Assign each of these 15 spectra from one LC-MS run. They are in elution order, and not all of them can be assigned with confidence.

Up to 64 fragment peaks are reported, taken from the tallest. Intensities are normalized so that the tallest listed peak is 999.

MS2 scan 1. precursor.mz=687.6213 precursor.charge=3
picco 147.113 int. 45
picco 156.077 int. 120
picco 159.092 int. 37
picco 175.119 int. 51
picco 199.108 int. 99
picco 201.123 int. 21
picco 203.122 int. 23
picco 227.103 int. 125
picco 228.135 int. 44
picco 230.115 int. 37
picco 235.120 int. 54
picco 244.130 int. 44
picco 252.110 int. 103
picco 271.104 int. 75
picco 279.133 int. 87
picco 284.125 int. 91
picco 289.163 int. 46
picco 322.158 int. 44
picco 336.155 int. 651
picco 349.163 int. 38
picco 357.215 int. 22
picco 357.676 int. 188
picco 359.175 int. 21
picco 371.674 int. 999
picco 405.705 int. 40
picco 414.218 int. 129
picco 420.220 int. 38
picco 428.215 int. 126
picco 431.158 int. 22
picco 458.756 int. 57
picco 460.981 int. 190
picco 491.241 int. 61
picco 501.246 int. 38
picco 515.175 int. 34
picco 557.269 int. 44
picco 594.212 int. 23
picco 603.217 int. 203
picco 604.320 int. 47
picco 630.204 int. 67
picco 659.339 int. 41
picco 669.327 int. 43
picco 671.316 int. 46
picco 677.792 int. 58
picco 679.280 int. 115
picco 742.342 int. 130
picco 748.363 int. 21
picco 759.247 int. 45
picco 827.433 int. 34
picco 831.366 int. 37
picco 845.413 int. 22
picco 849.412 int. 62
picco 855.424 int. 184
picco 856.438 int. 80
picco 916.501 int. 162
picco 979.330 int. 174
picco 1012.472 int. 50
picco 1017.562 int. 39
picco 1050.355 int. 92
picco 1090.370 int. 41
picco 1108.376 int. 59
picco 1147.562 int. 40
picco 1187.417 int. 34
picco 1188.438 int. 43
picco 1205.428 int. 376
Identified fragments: no assignments
Peptide candidates: none found

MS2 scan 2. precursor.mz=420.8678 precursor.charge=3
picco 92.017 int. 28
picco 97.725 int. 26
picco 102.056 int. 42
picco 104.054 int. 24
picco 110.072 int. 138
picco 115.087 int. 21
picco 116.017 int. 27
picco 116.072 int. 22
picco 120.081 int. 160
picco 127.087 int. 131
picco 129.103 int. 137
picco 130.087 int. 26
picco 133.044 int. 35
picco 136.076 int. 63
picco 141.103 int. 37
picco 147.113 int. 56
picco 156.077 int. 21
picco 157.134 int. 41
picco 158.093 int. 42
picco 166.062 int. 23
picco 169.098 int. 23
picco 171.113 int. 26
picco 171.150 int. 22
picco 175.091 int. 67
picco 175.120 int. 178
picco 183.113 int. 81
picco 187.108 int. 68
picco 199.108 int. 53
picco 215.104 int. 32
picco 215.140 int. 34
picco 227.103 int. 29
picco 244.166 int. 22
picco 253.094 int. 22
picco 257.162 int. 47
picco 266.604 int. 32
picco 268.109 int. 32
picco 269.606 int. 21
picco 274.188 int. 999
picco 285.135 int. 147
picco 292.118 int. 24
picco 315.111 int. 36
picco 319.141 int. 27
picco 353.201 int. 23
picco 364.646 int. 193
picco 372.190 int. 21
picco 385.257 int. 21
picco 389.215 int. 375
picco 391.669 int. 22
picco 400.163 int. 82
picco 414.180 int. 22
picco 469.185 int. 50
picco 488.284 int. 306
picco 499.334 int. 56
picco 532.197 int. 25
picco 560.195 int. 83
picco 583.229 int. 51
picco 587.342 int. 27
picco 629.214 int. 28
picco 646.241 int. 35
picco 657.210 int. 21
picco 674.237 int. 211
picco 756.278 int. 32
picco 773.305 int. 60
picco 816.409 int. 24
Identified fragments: no assignments
Peptide candidates: no reliable match

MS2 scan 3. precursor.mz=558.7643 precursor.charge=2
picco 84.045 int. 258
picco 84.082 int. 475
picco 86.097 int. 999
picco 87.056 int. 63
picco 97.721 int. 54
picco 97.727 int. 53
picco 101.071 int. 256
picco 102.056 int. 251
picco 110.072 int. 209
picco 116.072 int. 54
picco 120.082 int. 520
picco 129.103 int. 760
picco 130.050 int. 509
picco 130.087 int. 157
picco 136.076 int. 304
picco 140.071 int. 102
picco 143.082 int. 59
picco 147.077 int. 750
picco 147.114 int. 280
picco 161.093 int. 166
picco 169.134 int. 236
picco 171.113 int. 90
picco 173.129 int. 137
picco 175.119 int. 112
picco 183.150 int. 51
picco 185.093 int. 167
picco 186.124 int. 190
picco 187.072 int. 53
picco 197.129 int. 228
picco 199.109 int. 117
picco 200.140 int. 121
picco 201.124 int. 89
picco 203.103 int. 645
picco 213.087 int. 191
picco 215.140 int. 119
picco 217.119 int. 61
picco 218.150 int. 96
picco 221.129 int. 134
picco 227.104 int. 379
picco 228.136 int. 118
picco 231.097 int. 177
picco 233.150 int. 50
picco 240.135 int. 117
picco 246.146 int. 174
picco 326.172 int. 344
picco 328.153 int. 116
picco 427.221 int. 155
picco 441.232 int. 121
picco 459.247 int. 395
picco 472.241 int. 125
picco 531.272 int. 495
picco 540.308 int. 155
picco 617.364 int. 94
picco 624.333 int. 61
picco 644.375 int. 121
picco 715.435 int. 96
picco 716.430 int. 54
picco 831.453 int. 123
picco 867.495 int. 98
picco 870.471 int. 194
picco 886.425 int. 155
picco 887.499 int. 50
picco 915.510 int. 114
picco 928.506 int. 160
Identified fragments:
m/z 147.114: y1 +K
m/z 624.333: y5
m/z 886.425: y7 +DF
m/z 231.097: b2 +TE
m/z 129.103: y1-H2O
m/z 130.087: y1-NH3
m/z 213.087: b2-H2O
m/z 203.103: a2
m/z 84.045: Imm-E-H2O
m/z 84.082: Imm-K-NH3
m/z 101.071: Imm-Q
m/z 102.056: Imm-E
m/z 120.082: Imm-F
m/z 136.076: Imm-Y
Peptide candidates:
1. TEDFSYQVK, 30%
2. another sequence or form, 70%

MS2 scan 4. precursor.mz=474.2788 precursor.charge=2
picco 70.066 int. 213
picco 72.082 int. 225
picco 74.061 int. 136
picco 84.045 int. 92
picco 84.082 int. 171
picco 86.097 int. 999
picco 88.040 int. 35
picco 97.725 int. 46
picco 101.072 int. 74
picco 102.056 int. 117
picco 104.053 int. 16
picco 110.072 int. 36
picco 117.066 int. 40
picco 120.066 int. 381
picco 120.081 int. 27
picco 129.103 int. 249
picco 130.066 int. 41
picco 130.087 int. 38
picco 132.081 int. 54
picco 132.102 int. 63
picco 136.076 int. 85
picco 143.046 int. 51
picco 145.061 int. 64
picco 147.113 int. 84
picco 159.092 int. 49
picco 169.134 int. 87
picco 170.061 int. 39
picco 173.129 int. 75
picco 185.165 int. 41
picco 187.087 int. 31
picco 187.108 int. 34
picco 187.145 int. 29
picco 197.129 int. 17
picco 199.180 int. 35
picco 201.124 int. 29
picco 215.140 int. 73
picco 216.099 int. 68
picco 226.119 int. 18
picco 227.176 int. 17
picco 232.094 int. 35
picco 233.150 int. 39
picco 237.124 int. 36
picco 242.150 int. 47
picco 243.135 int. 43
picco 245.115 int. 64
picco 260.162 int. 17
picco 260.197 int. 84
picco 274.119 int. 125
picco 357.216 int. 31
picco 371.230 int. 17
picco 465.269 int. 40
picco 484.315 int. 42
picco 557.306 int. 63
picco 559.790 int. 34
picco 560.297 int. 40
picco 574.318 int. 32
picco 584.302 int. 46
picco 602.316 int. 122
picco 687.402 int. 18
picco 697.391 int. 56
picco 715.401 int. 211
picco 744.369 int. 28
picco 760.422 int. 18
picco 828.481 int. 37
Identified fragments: no assignments
Peptide candidates: no peptide assigned

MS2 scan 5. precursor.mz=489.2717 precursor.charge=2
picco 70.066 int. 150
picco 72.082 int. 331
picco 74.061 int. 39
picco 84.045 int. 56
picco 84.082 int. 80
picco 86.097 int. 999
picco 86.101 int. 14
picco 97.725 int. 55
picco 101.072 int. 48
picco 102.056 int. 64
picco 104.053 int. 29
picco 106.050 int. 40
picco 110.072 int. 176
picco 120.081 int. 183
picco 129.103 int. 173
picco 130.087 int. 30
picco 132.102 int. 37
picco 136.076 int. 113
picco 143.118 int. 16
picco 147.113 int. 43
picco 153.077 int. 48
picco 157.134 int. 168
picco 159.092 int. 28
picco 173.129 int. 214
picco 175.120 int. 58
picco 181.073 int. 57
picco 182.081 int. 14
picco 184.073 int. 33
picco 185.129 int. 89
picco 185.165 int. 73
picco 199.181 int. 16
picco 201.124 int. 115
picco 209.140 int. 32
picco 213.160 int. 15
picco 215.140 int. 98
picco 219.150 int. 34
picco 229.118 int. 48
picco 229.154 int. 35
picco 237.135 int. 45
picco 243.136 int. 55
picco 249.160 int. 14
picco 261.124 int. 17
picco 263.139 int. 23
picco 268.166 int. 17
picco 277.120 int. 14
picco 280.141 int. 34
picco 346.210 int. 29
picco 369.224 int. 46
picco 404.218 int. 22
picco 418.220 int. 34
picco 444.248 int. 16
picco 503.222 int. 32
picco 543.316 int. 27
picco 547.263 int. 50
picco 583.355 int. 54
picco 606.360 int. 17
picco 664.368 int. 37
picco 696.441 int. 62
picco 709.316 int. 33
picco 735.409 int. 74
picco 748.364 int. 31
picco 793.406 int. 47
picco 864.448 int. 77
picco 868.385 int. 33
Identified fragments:
m/z 147.113: y1 +K
m/z 346.210: y3 +QA
m/z 606.360: y5 +FL
m/z 735.409: y6 +E
m/z 864.448: y7 +E
m/z 243.136: b2 +LE
m/z 129.103: y1-H2O
m/z 130.087: y1-NH3
m/z 201.124: y2-NH3
m/z 215.140: a2
m/z 84.045: Imm-E-H2O
m/z 84.082: Imm-K-NH3
m/z 86.097: Imm-L/I
m/z 101.072: Imm-Q
m/z 102.056: Imm-E
m/z 120.081: Imm-F
Peptide candidates:
1. LEEFLQAK, 75%
2. another sequence or form, 25%

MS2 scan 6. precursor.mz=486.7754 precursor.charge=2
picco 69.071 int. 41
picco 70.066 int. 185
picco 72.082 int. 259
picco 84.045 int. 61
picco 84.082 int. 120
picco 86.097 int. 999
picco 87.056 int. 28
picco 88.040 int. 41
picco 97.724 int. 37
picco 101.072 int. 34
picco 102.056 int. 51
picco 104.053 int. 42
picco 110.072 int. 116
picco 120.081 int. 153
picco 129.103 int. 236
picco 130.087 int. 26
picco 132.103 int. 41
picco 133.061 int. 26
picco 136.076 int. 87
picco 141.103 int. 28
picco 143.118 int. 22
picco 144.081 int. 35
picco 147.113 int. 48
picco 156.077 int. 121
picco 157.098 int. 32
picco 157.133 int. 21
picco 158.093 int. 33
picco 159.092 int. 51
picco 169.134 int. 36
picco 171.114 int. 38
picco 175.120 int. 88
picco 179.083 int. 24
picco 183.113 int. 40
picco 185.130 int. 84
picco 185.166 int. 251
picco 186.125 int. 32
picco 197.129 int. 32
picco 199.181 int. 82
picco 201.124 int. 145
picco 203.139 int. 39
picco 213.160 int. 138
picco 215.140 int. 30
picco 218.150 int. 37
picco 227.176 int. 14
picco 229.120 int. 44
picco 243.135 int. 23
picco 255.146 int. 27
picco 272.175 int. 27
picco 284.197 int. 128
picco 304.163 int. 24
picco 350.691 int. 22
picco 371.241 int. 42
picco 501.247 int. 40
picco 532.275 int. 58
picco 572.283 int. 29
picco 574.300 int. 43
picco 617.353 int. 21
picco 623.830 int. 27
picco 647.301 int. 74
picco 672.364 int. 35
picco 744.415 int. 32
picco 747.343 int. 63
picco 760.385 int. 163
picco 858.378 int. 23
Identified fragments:
m/z 175.120: y1 +R
m/z 304.163: y2 +E
m/z 532.275: y4 +VE
m/z 647.301: y5 +D
m/z 760.385: y6 +I
m/z 213.160: b2 +LV
m/z 158.093: y1-NH3
m/z 185.166: a2
m/z 201.124: int ID-CO
m/z 229.120: int ID
m/z 72.082: Imm-V
m/z 84.045: Imm-E-H2O
m/z 86.097: Imm-L/I
m/z 88.040: Imm-D
m/z 102.056: Imm-E
Peptide candidates:
1. LVIDVEER, 75%
2. another sequence or form, 25%

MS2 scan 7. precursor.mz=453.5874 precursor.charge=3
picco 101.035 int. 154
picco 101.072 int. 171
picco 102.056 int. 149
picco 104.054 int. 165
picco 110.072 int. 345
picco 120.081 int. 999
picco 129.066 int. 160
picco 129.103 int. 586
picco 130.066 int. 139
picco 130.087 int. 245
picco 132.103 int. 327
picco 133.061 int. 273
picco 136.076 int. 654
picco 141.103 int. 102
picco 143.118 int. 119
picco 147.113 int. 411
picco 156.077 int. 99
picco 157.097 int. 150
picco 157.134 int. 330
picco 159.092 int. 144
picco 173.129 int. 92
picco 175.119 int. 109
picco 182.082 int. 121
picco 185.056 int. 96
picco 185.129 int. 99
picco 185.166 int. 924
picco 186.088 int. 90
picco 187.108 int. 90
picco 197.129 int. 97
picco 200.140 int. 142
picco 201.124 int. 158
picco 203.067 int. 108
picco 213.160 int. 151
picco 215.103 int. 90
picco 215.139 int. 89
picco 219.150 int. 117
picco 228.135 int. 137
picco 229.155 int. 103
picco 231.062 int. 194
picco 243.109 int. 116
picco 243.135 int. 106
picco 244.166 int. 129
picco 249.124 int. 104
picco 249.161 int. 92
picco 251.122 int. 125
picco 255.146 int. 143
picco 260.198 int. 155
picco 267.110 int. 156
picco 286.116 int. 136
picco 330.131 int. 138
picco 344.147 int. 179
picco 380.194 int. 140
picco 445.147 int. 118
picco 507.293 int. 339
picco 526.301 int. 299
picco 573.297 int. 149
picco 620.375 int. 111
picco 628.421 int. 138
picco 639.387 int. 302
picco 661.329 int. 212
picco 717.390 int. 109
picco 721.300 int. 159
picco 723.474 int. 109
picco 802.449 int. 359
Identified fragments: no assignments
Peptide candidates: unidentified

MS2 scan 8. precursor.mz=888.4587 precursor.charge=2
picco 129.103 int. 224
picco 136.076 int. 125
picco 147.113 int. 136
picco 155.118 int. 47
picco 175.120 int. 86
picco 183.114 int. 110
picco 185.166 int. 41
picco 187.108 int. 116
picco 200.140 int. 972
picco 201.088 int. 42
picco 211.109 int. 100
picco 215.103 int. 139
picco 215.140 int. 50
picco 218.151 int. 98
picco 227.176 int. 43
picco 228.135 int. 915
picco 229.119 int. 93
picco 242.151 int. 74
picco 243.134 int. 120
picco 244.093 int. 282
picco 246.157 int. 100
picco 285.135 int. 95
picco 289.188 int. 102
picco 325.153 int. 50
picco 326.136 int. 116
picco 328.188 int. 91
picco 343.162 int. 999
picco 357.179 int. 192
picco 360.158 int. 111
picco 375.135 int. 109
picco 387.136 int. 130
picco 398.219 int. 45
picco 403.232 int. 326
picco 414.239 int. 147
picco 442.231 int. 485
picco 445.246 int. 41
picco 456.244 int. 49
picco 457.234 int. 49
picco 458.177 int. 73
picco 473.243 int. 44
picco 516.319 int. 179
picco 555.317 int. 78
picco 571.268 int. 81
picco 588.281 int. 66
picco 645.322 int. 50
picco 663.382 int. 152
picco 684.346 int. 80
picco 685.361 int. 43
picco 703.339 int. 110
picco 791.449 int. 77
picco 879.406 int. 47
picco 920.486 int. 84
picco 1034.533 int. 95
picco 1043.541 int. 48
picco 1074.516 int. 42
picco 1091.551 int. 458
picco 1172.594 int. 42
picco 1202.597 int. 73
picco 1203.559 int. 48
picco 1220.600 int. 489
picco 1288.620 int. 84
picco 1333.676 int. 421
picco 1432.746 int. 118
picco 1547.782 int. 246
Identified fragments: no assignments
Peptide candidates: unknown

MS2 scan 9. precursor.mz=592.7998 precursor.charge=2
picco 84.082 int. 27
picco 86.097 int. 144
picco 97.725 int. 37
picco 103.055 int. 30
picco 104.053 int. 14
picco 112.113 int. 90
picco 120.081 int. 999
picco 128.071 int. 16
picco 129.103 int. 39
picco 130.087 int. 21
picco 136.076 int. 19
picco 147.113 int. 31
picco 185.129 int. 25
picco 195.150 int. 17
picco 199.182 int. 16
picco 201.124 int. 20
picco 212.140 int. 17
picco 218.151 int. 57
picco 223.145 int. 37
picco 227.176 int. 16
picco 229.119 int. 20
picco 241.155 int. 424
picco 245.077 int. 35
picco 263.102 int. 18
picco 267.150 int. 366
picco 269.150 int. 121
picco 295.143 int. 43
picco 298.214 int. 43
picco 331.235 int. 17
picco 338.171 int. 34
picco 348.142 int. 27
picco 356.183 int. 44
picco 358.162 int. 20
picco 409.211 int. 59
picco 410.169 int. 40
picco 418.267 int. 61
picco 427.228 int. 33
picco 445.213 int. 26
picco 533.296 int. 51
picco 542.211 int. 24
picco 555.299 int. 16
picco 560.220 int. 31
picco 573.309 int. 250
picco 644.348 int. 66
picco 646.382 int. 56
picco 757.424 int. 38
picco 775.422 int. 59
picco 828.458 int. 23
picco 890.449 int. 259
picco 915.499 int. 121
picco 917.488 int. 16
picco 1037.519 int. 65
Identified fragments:
m/z 147.113: y1 +K
m/z 218.151: y2 +A
m/z 775.422: y7
m/z 890.449: y8 +D
m/z 1037.519: y9 +F
m/z 295.143: b2 +FF
m/z 410.169: b3 +D
m/z 129.103: y1-H2O
m/z 130.087: y1-NH3
m/z 201.124: y2-NH3
m/z 757.424: y7-H2O
m/z 267.150: a2
m/z 263.102: int FD
m/z 84.082: Imm-K-NH3
m/z 86.097: Imm-L/I
m/z 120.081: Imm-F
Peptide candidates:
1. FFDDSLKNAK, 30%
2. another sequence or form, 70%

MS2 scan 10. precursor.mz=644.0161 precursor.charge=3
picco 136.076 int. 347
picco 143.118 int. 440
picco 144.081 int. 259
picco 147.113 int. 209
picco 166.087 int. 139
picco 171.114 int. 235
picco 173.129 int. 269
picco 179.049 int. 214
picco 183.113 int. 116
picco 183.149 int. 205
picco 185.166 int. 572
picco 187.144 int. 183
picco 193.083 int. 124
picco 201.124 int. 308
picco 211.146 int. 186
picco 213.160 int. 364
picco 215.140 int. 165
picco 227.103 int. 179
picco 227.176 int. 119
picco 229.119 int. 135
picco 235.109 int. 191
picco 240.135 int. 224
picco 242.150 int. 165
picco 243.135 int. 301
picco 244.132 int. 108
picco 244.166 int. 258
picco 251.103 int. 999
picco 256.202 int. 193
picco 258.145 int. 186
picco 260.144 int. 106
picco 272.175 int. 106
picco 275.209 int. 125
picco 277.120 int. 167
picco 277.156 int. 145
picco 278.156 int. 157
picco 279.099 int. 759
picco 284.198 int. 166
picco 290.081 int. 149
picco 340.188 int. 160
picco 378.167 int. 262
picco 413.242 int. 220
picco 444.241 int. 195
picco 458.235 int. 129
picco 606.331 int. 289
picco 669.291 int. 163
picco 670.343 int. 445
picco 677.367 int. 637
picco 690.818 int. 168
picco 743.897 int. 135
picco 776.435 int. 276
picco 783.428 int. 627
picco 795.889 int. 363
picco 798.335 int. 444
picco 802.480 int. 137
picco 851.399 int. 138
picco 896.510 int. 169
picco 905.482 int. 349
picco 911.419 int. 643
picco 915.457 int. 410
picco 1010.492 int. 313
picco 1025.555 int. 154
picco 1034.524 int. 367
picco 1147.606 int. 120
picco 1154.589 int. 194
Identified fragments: no assignments
Peptide candidates: no confident match
A peptide near this m/z would explain some peaks: DYVIEEDFMK (2+), giving y1 147.113, y2 278.156, b2 279.099, b3 378.167, y5 669.291, y6 798.335, y7 911.419, y8 1010.492

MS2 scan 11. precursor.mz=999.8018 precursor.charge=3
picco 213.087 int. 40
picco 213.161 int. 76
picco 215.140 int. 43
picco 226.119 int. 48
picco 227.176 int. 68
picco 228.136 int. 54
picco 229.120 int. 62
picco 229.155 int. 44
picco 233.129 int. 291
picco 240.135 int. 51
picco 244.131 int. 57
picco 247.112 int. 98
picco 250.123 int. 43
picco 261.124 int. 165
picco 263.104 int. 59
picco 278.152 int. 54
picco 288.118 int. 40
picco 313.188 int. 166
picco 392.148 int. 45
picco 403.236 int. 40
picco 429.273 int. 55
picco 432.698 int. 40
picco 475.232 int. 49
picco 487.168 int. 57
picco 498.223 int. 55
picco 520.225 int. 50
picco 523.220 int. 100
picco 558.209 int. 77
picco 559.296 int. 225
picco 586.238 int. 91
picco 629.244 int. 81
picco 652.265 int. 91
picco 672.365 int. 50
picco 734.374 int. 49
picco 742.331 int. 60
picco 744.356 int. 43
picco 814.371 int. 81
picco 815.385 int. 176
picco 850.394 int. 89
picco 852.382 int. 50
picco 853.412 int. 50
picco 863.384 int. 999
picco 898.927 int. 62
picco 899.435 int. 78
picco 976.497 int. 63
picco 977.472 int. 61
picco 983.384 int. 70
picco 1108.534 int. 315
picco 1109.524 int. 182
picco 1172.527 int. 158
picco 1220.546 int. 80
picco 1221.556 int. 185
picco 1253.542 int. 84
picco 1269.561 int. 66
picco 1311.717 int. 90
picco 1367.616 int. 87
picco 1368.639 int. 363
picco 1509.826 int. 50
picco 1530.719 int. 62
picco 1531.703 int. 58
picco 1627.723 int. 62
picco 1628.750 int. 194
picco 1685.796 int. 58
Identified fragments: no assignments
Peptide candidates: no confident match

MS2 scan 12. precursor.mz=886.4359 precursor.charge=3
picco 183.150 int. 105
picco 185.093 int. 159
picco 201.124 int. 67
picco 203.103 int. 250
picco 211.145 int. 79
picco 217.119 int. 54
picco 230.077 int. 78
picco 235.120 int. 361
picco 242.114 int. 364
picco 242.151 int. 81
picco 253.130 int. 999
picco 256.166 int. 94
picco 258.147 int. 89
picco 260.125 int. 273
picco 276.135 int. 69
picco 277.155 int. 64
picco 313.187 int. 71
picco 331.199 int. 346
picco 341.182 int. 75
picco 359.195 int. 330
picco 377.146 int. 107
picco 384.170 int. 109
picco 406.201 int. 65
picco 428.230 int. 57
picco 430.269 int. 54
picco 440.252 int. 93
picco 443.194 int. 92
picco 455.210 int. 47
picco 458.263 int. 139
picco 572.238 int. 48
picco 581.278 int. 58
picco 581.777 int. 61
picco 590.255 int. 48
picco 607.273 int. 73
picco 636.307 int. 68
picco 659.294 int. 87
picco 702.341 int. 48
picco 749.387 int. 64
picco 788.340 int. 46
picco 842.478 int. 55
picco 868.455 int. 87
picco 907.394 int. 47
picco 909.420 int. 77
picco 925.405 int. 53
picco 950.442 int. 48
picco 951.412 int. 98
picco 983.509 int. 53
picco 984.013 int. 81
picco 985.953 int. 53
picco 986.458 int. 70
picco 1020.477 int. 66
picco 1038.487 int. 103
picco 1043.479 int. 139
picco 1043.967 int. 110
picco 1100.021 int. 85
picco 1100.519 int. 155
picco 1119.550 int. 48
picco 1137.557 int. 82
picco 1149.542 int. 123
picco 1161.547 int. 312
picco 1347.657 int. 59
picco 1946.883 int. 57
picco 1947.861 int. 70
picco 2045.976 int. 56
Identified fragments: no assignments
Peptide candidates: unassigned

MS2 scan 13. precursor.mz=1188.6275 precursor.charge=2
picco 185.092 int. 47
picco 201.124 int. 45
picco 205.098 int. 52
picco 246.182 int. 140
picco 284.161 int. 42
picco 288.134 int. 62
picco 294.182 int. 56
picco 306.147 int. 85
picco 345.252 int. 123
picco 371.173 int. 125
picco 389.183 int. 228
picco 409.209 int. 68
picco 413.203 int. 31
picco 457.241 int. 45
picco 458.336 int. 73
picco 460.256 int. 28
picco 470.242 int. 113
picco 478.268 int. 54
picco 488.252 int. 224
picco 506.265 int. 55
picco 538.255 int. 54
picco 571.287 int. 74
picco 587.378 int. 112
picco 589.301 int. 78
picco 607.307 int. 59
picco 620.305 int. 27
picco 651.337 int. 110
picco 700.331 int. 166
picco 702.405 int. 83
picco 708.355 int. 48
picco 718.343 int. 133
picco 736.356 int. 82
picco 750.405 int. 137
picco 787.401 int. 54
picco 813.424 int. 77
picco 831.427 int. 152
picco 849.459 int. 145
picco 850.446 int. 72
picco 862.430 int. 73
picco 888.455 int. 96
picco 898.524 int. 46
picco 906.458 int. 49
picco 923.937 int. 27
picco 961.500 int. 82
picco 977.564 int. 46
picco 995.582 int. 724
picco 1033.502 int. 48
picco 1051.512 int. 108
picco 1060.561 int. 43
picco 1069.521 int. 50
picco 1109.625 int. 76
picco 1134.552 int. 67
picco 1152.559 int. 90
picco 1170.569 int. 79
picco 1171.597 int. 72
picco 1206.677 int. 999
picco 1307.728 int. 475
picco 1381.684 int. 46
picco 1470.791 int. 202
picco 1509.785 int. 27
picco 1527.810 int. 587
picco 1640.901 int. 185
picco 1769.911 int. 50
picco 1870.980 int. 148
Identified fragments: no assignments
Peptide candidates: unassigned

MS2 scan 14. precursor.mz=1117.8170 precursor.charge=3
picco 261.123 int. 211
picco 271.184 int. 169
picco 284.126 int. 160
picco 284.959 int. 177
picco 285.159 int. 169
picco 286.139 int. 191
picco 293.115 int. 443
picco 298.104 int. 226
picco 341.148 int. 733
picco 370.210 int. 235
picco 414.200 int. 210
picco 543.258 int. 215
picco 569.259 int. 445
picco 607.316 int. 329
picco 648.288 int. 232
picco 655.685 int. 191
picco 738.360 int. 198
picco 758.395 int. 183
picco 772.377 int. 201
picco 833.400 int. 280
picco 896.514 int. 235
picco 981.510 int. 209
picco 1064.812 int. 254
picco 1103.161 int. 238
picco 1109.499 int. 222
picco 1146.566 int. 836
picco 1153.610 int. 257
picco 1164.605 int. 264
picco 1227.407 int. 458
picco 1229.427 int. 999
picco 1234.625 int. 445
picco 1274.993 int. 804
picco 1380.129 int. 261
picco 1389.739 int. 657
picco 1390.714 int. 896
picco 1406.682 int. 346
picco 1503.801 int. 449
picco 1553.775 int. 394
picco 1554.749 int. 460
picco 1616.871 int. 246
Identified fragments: no assignments
Peptide candidates: no reliable match

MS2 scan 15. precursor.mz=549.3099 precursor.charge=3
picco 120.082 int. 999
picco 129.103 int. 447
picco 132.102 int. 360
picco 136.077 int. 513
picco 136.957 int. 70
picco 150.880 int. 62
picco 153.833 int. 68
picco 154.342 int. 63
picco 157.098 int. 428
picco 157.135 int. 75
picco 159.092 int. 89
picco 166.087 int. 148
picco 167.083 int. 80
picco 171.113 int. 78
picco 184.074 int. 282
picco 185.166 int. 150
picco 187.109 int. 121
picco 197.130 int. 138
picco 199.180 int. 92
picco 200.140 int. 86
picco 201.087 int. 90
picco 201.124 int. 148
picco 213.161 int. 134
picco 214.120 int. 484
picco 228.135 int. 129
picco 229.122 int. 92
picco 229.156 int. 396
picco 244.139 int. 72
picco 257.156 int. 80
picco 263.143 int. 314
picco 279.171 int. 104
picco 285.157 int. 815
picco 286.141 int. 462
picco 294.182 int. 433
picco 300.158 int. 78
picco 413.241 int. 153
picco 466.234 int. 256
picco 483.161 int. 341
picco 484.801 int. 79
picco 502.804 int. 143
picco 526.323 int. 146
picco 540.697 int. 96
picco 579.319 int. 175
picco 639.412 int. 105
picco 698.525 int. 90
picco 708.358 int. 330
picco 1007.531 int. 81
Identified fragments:
m/z 294.182: y2 +FK
m/z 466.234: y4 +GD
m/z 579.319: y5 +L
m/z 708.358: y6 +E
m/z 213.161: b2 +IV
m/z 413.241: b4 +AE
m/z 526.323: b5 +I
m/z 639.412: b6 +L
m/z 129.103: y1-H2O
m/z 185.166: a2
m/z 286.141: int LGD
m/z 300.158: int VAE
m/z 120.082: Imm-F
Peptide candidates:
1. IVAEILADLELGDFK, 99%
Theoretical neutral mass: 1644.8974 Da
Error: +6.3 ppm
Share of listed intensity explained: 38%

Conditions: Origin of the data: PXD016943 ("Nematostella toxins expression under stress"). Sample species: Nematostella vectensis. Experimental condition: material: whole polyps (3 females pooled); strain: North Carolina population; treatment: control (20 °C, normal conditions). The sample was digested using trypsin. Which instrument and fragmentation? Q Exactive and HCD.